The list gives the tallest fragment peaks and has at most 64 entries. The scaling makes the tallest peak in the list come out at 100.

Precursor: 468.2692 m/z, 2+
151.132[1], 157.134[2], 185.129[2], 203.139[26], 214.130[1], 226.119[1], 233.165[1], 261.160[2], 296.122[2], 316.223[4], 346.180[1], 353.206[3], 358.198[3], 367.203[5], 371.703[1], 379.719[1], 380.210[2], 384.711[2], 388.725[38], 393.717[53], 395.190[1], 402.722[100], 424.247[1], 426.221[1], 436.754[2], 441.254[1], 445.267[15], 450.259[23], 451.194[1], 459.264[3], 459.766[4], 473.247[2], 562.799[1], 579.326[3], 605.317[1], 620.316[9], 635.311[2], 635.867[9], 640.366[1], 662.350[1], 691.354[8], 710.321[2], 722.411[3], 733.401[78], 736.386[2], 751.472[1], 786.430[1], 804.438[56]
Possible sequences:
#1 GRTGTFIAI (tentative, 50%)
#2 GRTGTFIAL (tentative, 50%)
Measured neutral mass: 934.524 Da
Peak labels, taking the likeliest candidate:
185.129  y2-H2O
203.139  y2
214.130  b2
233.165  internal FI-CO
261.160  internal FI
316.223  y3
358.198  b7-H2O++
367.203  b7++
393.717  b8-H2O++
402.722  b8++
459.264  precursor-H2O++
473.247  b5
620.316  b6
722.411  y7
733.401  b7
786.430  b8-H2O
804.438  b8

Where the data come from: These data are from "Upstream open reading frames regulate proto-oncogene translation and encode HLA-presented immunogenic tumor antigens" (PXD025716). The sample originates from Homo sapiens. Sample details: material: CD34-enriched hematopoietic progenitor cells from mobilized blood; clinical group: benign (no hematological malignancy); extract: HLA class I peptides (W6/32 immunoaffinity); method: nano-LC-MS/MS, Orbitrap Fusion Lumos, CID, positive. The samples were not digested with a protease. The spectra were recorded with CID fragmentation.